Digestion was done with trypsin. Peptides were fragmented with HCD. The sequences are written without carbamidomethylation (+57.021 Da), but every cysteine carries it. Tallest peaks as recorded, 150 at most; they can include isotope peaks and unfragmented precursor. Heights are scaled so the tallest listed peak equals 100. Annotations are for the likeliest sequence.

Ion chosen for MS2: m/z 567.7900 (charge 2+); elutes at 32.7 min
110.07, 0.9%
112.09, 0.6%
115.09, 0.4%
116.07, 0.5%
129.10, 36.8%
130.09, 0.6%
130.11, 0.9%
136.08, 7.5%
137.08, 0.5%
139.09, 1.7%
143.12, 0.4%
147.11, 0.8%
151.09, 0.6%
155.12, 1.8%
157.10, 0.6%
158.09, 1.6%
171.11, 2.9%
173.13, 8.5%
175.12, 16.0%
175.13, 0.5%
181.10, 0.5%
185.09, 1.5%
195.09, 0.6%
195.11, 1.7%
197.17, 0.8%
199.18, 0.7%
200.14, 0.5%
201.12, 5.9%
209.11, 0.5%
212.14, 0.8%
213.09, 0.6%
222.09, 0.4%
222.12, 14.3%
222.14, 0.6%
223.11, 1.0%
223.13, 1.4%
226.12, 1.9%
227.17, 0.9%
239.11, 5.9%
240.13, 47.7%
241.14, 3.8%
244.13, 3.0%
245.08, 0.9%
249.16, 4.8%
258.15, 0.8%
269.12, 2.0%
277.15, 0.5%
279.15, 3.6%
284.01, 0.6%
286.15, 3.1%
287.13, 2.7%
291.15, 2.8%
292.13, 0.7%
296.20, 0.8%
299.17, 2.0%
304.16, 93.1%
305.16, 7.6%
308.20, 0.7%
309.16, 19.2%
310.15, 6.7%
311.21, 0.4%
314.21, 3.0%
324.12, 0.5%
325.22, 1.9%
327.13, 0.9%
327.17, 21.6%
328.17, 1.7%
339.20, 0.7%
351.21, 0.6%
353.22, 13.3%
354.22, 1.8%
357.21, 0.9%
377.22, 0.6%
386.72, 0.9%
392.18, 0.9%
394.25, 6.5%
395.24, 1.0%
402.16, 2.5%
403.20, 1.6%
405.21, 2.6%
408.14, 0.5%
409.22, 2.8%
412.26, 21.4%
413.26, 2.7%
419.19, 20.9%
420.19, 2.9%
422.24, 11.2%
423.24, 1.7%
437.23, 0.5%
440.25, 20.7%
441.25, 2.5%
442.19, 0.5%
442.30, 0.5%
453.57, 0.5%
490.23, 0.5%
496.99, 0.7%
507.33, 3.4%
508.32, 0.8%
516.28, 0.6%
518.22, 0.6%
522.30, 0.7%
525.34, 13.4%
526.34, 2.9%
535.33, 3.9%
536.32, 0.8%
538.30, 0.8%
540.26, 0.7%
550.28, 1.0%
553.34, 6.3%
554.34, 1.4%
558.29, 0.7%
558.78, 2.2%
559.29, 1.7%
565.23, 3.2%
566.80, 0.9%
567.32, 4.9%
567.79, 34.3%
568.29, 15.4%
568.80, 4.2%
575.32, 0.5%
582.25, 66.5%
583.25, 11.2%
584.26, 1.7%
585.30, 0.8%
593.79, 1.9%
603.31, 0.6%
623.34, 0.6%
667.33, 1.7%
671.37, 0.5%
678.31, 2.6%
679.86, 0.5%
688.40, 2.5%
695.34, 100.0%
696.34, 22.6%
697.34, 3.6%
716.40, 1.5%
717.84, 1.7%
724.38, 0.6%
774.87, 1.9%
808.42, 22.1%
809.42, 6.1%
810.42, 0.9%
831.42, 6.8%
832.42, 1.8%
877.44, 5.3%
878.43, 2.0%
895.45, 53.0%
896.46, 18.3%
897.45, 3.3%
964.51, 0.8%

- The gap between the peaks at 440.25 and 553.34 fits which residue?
  Measured gap 113.09 versus residue mass 113.08: a match to leucine or isoleucine (L/I).

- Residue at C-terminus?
  Arginine (R).

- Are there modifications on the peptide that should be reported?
  Yes. Mods: cyclisation to pyroglutamate on the N-terminus.

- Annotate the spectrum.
  175.12 y1 +R
304.16 y2 +E
419.19 y3 +D
582.25 y4 +Y
695.34 y5 +L
808.42 y6 +I
895.45 y7 +S
240.13 b2 +[Gln->pyro-Glu]-QK
327.17 b3 +S
440.25 b4 +I
553.34 b5 +L
716.40 b6 +Y
831.42 b7 +D
158.09 y1-NH3
286.15 y2-H2O
287.13 y2-NH3
402.16 y3-NH3
565.23 y4-NH3
678.31 y5-NH3
877.44 y7-H2O
878.43 y7-NH3
222.12 b2-H2O
223.11 b2-NH3
309.16 b3-H2O
422.24 b4-H2O
535.33 b5-H2O
212.14 a2
299.17 a3
412.26 a4
525.34 a5
558.78 prec-H2O(2+)
567.79 prec(2+)
173.13 int. SI-CO
199.18 int. IL-CO
201.12 int. SI
227.17 int. IL
245.08 int. DE
249.16 int. LY-CO
277.15 int. LY
296.20 int. SIL-H2O
314.21 int. SIL
392.18 int. LYD
408.14 int. YDE
442.30 int. KSIL
112.09 Imm-R-NH3
136.08 Imm-Y
137.08 Imm-Y 13C
223.13 b2-H2O 13C
241.14 b2 13C
305.16 y2 13C
328.17 b3 13C
413.26 a4 13C
420.19 y3 13C
441.25 b4 13C
526.34 a5 13C
554.34 b5 13C
559.29 prec-H2O(2+) 13C
568.29 prec(2+) 13C
583.25 y4 13C
584.26 y4 13C2
696.34 y5 13C
697.34 y5 13C2
809.42 y6 13C
896.46 y7 13C
897.45 y7 13C2

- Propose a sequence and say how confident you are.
  [Gln->pyro-Glu]-QKSILYDER
Reliability: probable

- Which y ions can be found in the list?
  y1, y2, y3, y4, y5, y6 and y7.

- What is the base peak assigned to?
  m/z 695.34, ion y5, the last 5 residues (LYDER), charge 1+.

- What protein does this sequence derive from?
  Proteasome subunit alpha type-2 (PSMA2, P25787), residues 52 to 60.